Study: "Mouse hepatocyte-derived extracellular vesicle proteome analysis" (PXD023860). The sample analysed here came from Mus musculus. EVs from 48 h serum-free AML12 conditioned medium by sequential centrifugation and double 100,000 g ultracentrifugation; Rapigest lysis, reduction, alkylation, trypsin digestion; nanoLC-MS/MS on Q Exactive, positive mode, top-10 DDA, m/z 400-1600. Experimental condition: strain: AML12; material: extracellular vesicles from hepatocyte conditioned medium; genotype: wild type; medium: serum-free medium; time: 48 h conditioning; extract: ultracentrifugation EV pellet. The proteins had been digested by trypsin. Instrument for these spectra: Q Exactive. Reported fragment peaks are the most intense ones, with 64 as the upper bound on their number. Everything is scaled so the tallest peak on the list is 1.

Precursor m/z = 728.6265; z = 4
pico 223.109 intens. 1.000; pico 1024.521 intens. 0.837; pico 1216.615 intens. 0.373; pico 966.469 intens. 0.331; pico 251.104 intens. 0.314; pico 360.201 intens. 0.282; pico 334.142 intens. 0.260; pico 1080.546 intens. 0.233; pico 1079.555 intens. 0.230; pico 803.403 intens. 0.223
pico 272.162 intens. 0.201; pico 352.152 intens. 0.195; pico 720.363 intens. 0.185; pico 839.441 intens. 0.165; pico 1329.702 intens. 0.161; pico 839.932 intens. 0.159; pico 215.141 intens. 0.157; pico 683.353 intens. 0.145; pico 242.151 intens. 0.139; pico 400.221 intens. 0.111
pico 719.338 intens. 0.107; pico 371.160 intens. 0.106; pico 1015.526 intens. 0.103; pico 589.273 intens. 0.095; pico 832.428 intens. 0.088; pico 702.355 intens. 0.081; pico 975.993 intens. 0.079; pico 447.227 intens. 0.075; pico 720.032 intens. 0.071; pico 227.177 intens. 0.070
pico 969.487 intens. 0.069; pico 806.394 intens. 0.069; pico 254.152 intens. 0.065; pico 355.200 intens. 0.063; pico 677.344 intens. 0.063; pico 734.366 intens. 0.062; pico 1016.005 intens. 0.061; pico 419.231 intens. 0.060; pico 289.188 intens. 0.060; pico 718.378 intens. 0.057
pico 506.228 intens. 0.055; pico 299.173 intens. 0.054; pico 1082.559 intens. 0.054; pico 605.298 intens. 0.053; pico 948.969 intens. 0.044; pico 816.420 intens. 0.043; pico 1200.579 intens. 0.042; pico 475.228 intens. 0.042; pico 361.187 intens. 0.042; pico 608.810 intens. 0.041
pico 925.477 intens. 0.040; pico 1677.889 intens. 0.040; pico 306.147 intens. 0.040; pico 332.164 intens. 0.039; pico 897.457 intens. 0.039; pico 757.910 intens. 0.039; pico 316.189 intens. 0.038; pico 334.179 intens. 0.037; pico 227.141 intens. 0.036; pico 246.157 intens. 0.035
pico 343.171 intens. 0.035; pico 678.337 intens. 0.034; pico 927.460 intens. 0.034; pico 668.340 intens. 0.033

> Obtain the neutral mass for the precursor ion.
Subtract 1.00728 from the m/z and multiply the result by 4: 2910.477 Da.

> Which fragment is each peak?
215.141  internal-TI
223.109  a2
242.151  internal-LQ
246.157  y2
251.104  b2
254.152  internal-ITG-18
272.162  internal-ITG
299.173  internal-GLQ
316.189  internal-TIT
334.142  b3-18
343.171  y3-17
352.152  b3
360.201  y3
371.160  internal-PGTD
400.221  internal-TGLQ
447.227  b4-18
475.228  y4
589.273  y5
605.298  b6-18
608.810  y10^2
683.353  y17^3
702.355  y6
718.378  b7-18
719.338  internal-PGTDYK[Carbamidomethyl]
757.910  y12^2
803.403  y7
816.420  y21^3
839.441  y13^2
839.932  b15-17^2
966.469  y8
975.993  y16^2
1016.005  y17-17^2
1024.521  y17^2
1079.555  y9
1216.615  y10
1329.702  y11
1677.889  y13

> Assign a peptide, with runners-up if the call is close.
SYTITGLQPGTDYK[Carbamidomethyl]IHLYTLNDNAR
Chance of being right: 90%
Next best: none close

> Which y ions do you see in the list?
y2, y3, y4, y5, y6, y7, y8, y9, y10, y11, y12, y13, y16, y17 and y21.

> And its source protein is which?
Fibronectin (Fn1, P11276), residues 1957 to 1981.

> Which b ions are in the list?
b2 and b3.